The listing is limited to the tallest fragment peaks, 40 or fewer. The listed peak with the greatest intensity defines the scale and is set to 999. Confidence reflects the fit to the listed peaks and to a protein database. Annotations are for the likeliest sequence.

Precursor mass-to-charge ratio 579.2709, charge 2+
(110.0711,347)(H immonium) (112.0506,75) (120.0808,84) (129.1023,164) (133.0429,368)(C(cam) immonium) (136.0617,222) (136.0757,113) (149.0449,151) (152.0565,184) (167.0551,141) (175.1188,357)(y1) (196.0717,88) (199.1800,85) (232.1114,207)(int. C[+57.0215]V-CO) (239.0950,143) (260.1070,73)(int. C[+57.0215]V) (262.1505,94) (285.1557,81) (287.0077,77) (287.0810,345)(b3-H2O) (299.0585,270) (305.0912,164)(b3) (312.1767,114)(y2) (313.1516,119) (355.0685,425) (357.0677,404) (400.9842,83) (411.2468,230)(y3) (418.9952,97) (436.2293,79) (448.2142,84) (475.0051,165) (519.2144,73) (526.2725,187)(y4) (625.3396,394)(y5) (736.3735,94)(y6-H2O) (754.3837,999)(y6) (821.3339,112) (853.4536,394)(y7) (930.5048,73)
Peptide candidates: {"GSC[+57.0215]VEVDVHR": "90%"}
Modifications: carbamidomethylation on C3
Chemical formula: C46H76N16O17S
Monoisotopic mass: 1156.5295 Da
Matched intensity: 54%
Cleavages seen: 7 of 9
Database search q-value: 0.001
Source protein: Acetyl-CoA carboxylase 1 (ACACA, Q13085)
Precursor neutral mass: 1156.527 Da
Cleavage: one end was not made by the enzyme
Order taken from the database: G1-C3

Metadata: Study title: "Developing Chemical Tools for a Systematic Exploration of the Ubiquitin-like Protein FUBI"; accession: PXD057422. The sample originates from Homo sapiens. The proteins were cleaved with trypsin. The instrument was Orbitrap Exploris 480. Note that fragments of known charge are reported as if singly charged.